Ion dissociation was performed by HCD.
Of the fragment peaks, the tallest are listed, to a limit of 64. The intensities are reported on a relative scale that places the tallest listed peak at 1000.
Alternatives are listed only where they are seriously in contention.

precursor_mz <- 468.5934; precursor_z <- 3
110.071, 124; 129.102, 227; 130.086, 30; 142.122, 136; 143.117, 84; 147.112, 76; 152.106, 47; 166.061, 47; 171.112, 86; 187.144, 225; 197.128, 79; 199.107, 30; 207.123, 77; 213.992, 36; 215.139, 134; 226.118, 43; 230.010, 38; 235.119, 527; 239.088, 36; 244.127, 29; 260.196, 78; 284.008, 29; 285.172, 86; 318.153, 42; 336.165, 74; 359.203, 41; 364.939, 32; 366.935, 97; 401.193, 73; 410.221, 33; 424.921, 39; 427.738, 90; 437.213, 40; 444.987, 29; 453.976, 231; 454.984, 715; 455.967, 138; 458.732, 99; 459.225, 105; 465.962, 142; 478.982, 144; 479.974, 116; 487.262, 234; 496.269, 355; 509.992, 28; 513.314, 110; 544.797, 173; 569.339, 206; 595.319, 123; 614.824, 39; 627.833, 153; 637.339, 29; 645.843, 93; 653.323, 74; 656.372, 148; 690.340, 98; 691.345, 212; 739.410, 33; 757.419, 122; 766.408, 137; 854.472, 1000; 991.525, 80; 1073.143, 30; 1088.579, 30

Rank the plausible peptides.
LTTPHPTSPLSPR (very high, 99%)

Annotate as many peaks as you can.
mz,ion
854.472,y8
235.119,int(PH)
496.269,y9 2+
487.262,y9-H2O 2+
187.144,a2
569.339,y5
544.797,y10 2+
656.372,y6
215.139,b2
110.071,imm H
595.319,y11 2+
757.419,y7
645.843,y12 2+
427.738,y8 2+
171.112,int(TP-CO)
285.172,y5 2+
991.525,y9
197.128,b2-H2O
207.123,int(PH-CO)
336.165,int(TPH)
318.153,int(TPH-H2O)
359.203,y3
437.213,int(TTPH)
739.410,y7-H2O
199.107,int(TP)
1088.579,y10

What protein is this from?
Podocalyxin (PODXL, O00592), residues 178 to 190.

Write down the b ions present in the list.
b2.